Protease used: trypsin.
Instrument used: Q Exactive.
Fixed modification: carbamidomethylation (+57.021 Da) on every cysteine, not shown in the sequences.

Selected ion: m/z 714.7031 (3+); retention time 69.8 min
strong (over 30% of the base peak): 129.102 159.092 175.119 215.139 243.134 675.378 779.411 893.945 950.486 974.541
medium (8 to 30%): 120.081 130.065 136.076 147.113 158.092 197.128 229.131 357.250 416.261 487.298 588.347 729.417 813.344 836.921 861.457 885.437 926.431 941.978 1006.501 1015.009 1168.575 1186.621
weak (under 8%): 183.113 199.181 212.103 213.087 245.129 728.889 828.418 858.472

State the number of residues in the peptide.
The peptide is 19 residues long.

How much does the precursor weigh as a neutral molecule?
2141.087 Da, where the mass equals 3 times (m/z − 1.00728).

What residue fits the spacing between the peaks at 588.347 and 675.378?
Observed difference: 87.031. Matching residue: serine (S). Residue mass: 87.032.

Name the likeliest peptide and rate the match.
{"IELNDTNRPDLWSTAGLAR": 0.99}

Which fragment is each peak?
215.14 (a2) | 243.13 (b2) | 950.49 (y17^2+) | 779.41 (y14^2+) | 175.12 (y1) | 893.95 (y16^2+) | 159.09 (imm. W) | 675.38 (y7) | 974.54 (y9) | 1186.62 (y11) | 1015.01 (y18^2+) | 836.92 (y15^2+) | 416.26 (y4) | 588.35 (y6) | 487.30 (y5) | 861.46 (y8) | 1006.50 (y18-NH3^2+) | 941.98 (y17-NH3^2+) | 229.13 (y2-NH3) | 885.44 (y16-NH3^2+) | 158.09 (y1-NH3) | 213.09 (internal PD) | 728.89 (y13^2+)

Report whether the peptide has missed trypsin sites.
None.

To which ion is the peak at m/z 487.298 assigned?
m/z 487.298 = y5; the last 5 residues (AGLAR), charge 1+.

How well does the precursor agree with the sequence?
Taking 714.7028 as the calculated m/z, the error equals +0.4 ppm.

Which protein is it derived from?
Phenylalanine--tRNA ligase beta subunit (pheT, Q73LD8), residues 60 to 78.